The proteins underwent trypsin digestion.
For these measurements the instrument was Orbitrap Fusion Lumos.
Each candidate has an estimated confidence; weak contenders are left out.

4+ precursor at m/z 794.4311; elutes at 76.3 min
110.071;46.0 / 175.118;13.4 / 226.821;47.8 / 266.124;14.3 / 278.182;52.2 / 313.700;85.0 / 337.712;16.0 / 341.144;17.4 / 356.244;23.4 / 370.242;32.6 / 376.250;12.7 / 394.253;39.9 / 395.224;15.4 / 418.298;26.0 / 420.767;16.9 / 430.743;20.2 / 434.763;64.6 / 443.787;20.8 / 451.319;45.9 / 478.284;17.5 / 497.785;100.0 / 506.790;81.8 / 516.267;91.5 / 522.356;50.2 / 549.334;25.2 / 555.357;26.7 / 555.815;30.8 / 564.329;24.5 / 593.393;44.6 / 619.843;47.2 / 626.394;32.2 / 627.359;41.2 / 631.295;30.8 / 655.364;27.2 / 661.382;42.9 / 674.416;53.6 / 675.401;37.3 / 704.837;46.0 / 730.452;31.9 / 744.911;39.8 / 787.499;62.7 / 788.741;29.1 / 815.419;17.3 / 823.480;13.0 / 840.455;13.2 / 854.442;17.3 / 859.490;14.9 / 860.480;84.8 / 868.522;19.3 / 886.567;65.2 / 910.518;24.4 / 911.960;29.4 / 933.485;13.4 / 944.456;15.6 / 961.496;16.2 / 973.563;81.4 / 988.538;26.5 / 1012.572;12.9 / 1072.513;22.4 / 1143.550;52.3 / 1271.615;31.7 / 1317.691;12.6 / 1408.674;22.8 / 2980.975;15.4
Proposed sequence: (tmtpro)-LHALESGIQVDYVQETVEEHAAK(tmtpro)
P(correct): 99%
Alternatives: none in contention
Elemental formula: C128[13C]14H226N32[15N]4O45 | Share of listed intensity explained: 41% | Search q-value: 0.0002 | Precursor neutral mass: 3173.695 Da | Residues the ladder does not order: I8-Q9, Y12-Q14, E15-V17
Fragment assignments:
110.071: Imm-H
278.182: b2^2
313.700: b3^2
370.242: b4^2
418.298: b1
434.763: b5^2
451.319: y1
478.284: b6^2
497.785: b7-18^2
506.790: b7^2
522.356: y2
555.357: b2
593.393: y3
626.394: b3
627.359: b9^2
730.452: y4
854.442: y12^2
859.490: y5
868.522: b5
911.960: y13^2
961.496: y14^2
988.538: y6
1012.572: b7
1317.691: y9